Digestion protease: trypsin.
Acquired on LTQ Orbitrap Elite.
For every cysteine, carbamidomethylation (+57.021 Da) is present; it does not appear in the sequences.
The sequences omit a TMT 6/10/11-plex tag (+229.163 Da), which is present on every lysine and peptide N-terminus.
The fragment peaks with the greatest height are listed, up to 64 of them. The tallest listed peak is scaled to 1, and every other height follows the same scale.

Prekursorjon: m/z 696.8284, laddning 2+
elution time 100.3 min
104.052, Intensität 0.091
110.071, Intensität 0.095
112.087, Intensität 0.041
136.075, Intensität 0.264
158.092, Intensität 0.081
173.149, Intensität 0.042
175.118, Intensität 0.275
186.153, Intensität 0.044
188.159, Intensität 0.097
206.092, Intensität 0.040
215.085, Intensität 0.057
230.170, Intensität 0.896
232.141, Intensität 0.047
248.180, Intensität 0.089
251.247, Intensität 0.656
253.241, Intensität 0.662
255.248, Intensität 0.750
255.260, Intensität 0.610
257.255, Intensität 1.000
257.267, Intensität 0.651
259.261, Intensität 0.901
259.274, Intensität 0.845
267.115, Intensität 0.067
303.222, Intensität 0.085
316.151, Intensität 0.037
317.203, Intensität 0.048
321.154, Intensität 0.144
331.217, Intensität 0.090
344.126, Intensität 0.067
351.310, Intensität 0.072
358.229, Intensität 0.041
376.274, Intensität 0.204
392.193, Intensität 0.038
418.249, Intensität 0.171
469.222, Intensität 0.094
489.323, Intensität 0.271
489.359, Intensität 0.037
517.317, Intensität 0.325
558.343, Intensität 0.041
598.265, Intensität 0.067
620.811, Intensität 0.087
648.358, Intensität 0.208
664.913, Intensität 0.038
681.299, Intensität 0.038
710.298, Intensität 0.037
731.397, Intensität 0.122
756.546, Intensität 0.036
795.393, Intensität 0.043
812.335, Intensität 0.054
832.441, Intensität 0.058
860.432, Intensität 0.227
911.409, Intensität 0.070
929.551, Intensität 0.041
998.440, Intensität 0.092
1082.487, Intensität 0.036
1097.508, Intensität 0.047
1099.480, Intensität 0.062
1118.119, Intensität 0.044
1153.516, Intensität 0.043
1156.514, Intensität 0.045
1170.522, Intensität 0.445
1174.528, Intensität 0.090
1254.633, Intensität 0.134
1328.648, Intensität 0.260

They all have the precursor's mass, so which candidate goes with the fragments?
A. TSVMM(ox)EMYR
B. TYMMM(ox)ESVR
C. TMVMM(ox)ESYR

A fits best. b and y ions with a match: 8 for A, 2 for B and 2 for C.

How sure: 0.98
Ion assignments:
- M immonium, 104.052
- R-NH3 immonium, 112.087
- Y immonium, 136.075
- y1-NH3, 158.092
- y1, 175.118
- whole tag, 230.170
- a1, 303.222
- y2-NH3, 321.154
- b1, 331.217
- b2, 418.249
- y3, 469.222
- a3, 489.323
- b3, 517.317
- y4, 598.265
- b4, 648.358
- y5-CH4SO, 681.299
- b5-CH4SO, 731.397
- b5, 795.393
- b6-CH4SO, 860.432
- y7-CH4SO, 911.409
- y8-CH4SO, 998.440